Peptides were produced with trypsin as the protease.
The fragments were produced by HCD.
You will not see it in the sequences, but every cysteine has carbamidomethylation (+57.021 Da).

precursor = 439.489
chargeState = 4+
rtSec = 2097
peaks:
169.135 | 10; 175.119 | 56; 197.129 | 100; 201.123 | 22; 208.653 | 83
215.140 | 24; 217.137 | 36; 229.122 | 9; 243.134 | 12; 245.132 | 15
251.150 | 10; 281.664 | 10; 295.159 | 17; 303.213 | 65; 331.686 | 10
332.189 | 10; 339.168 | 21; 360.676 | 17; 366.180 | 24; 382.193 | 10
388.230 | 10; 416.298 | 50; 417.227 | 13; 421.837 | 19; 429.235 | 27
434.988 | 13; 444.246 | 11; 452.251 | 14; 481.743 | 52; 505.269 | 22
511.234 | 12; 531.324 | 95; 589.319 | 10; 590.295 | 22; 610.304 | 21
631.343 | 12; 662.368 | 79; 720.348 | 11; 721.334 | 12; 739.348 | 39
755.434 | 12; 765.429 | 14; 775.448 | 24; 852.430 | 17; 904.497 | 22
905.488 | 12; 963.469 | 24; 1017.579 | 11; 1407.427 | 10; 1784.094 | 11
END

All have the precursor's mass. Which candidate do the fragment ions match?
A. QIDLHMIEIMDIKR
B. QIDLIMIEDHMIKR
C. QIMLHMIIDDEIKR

Answer: A

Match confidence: 0.99
What each peak is: 531.324 y4, 208.653 y3^2, 662.368 y5, 303.213 y2, 175.119 y1, 481.743 b8-H2O^2, 416.298 y3, 217.137 int. MI-CO, 429.235 y10^3, 963.469 b8-NH3, 775.448 y6, 366.180 int. DLH, 215.140 int. IE-CO, 505.269 y12^3, 590.295 b5-NH3, 904.497 y7, 339.168 b3-H2O, 360.676 b6-H2O^2, 295.159 b5-H2O^2, 245.132 int. MI, 452.251 b4-H2O, 417.227 b7-H2O^2, 434.988 parent-H2O^4, 243.134 int. IE, 721.334 b6-NH3, 511.234 int. HMIE, 1017.579 y8, 720.348 b6-H2O, 382.193 int. LHM, 251.150 int. LH, 388.230 y6^2, 589.319 b5-H2O, 331.686 y5^2